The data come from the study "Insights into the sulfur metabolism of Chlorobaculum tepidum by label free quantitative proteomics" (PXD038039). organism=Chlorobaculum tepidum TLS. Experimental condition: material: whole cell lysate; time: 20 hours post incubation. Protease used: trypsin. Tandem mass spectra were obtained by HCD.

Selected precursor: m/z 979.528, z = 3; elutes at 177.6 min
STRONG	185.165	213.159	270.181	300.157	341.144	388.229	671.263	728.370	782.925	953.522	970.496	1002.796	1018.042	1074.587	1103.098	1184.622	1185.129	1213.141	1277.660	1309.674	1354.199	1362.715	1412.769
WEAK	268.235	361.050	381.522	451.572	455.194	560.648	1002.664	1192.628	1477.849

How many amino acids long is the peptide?
The peptide is 26 residues long.

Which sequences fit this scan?
IVGLEGYGLEIVERVPLEIEPNEVNR
Posterior probability: 99%

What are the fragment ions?
a2 (185.165), b2 (213.159), b3 (270.181), int GLE (300.157), int EPN (341.144), y3 (388.229), y6 (728.370), y13 2+ (782.925), y16 2+ (953.522), y8 (970.496), y17 2+ (1018.042), y18 2+ (1074.587), y19 2+ (1103.098), y20 2+ (1184.622), y20 2+ isotope (1185.129), y21 2+ (1213.141), y22 2+ (1277.660), y11 (1309.674), y24-NH3 2+ (1354.199), y24 2+ (1362.715)

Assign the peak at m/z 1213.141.
Identity of m/z 1213.141: y21 2+ - the last 21 residues (GYGLEIVERVPLEIEPNEVNR), charge 2+.